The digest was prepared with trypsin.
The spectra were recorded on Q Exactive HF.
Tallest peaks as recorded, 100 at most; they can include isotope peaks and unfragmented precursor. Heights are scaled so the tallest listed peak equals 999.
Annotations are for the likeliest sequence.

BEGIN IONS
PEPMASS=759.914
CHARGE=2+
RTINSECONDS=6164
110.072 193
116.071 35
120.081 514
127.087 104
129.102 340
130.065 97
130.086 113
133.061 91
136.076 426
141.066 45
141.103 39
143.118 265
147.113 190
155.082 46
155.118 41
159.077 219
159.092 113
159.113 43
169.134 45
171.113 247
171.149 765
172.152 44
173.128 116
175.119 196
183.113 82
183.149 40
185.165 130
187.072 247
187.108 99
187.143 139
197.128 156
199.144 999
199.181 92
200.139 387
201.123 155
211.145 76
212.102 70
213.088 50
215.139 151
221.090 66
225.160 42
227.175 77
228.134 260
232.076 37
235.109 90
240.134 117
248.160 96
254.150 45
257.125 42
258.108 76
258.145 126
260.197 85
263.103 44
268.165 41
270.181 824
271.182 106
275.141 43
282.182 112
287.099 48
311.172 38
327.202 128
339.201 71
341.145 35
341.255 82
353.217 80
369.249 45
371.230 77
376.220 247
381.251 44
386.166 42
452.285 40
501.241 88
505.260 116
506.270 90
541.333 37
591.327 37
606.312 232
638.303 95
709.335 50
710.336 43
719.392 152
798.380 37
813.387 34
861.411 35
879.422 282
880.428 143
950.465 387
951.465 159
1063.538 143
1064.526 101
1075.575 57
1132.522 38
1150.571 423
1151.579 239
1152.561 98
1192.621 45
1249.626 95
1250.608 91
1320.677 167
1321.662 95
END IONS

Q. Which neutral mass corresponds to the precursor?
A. Neutral mass = 2 × (m/z − 1.00728) = 1517.813 Da.

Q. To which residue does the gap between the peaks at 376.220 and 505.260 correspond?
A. Delta = 129.040; match: glutamate (E) (residue mass 129.043).

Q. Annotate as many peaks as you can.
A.
- 147.113: y(1)
- 248.160: y(2)
- 376.220: y(4)
- 505.260: y(5)
- 606.312: y(6)
- 719.392: y(7)
- 879.422: y(8)
- 950.465: y(9)
- 1063.538: y(10)
- 1150.571: y(11)
- 1320.677: y(13)
- 199.144: b(2)
- 270.181: b(3)
- 369.249: b(4)
- 129.102: y(1)-H2O
- 130.086: y(1)-NH3
- 861.411: y(8)-H2O
- 171.149: a(2)
- 341.255: a(4)
- 240.134: int AVS-H2O
- 258.108: int EGA
- 258.145: int AVS
- 371.230: int AVSL
- 172.152: a(2) 13C
- 271.182: b(3) 13C
- 880.428: y(8) 13C
- 951.465: y(9) 13C
- 1151.579: y(11) 13C

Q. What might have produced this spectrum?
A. VVAVSLAC[Carbamidomethyl]LTEGATK 99%

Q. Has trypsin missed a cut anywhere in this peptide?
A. None were missed.

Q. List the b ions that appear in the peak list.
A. b2, b3 and b4.

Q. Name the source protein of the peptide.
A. Alpha-mannosidase (LOC100798150, I1JXQ5), residues 441 to 455.

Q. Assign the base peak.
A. Ion b(2) is the peak at m/z 199.144: the first 2 residues (VV), charge 1+.